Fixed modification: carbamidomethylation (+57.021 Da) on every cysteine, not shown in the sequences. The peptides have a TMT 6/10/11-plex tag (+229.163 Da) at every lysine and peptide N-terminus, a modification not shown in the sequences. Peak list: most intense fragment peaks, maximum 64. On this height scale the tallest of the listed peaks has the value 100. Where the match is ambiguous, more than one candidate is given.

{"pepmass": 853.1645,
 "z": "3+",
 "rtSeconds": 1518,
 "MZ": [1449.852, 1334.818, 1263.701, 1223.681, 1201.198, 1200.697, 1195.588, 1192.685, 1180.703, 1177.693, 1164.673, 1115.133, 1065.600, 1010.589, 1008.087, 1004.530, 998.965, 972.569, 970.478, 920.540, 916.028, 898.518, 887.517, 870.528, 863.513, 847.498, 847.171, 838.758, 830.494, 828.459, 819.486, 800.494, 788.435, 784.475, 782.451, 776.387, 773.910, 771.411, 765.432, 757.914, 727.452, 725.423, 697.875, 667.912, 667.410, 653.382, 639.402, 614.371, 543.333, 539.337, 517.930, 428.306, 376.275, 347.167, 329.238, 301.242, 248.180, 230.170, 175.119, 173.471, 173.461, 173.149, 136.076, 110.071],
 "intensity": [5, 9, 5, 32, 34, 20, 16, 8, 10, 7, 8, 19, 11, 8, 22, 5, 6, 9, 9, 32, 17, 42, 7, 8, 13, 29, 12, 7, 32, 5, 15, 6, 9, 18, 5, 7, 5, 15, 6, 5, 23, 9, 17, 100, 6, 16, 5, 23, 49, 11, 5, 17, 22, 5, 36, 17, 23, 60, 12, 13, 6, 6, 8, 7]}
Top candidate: VVDALGNPIDGKGPINYK
ID confidence: very strong
Close rivals: -
Modifications: only the fixed ones; Elemental formula: C108[13C]12H196N25[15N]3O32; Calculated mass: 2556.4884 Da; Error: -6.5 ppm; Backbone bonds with an ion: 15 of 17; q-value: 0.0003; Protein: ATP synthase subunit alpha (CTHT_0073120, G0SHR7); Position in protein: 148-165; Protein's organism: Chaetomium thermophilum; Measured neutral mass: 2556.472 Da
What each peak is:
136.08 immonium Y
230.17 tag ion
301.24 a1
329.24 b1
376.28 y1
428.31 b2
539.34 y2
543.33 b3
614.37 b4
639.40 y7^2
653.38 y3
667.91 y8^2
725.42 y9^2
727.45 b5
784.48 b6
819.49 b12^2
830.49 y11^2
847.17 precursor-H2O^3
847.50 precursor-NH3^3
863.51 y5
870.53 a7
887.52 y12^2
898.52 b7
916.03 y13^2
920.54 y6
972.57 y14^2
1008.09 y15^2
1065.60 y16^2
1115.13 y17^2
1223.68 b10
1334.82 y8
1449.85 y9

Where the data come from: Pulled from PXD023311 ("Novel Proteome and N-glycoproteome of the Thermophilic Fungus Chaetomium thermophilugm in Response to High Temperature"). Source species: Thermochaetoides thermophila. Experimental condition: strain: CGMCC 3.17990; material: mycelium; medium: CCM medium; time: 3 days growth; temperature: 30, 50 and 55 °C mixed in one TMT set; fraction: 13. The peptides come from proteins digested with trypsin. Instrument: Q Exactive Plus; fragmentation: HCD.